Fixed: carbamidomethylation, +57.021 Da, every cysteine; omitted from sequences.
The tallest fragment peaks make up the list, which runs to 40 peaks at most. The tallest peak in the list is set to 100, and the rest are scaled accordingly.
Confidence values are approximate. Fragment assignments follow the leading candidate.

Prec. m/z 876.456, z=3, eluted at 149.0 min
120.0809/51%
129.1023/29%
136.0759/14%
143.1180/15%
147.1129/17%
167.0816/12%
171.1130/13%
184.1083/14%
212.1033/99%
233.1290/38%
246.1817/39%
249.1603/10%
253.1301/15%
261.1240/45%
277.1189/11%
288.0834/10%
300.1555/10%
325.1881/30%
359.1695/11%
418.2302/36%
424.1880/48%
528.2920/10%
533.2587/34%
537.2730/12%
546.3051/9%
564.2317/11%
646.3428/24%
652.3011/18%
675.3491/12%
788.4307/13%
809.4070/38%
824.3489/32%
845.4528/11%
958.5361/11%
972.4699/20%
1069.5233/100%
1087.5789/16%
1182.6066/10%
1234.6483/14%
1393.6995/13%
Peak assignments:
1069.5233,y9
212.1033,internal PN
120.0809,immonium F
424.1880,internal PYY
261.1240,internal PY
246.1817,y2
233.1290,internal PY-CO
809.4070,y7
418.2302,y4
533.2587,y5
325.1881,internal PNL
129.1023,y1-H2O
646.3428,y6
972.4699,y8
652.3011,internal PYYID
147.1129,y1
1087.5789,b9
143.1180,internal LG-CO
253.1301,b2-H2O
184.1083,internal PN-CO
1234.6483,b10
136.0759,b2++
171.1130,internal LG
1393.6995,y12
788.4307,b6
675.3491,b5
537.2730,internal LPYY
958.5361,b8
845.4528,b7
277.1189,internal FE
359.1695,internal FPN
528.2920,b4-H2O
288.0834,internal DGD
1182.6066,y10
300.1555,internal ELG
546.3051,b4
Proposed sequence: NK[+27.9949]KFELGLEFPNLPYYIDGDVK 50%; alternatively [+27.9949]-NKKFELGLEFPNLPYYIDGDVK 20%; alternatively NKK[+27.9949]FELGLEFPNLPYYIDGDVK 20%
Source protein: Glutathione S-transferase class-mu 26 kDa isozyme (P08515)

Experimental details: Species sampled: Homo sapiens. Sample details: strain: HEK293T; material: cells; genotype: HA-AKT1 overexpression; time: 48 h post transfection; extract: HA immunoprecipitation, AKT1 gel band. The digestion used trypsin. Spectra were acquired by HCD fragmentation; the instrument was Orbitrap Fusion Lumos.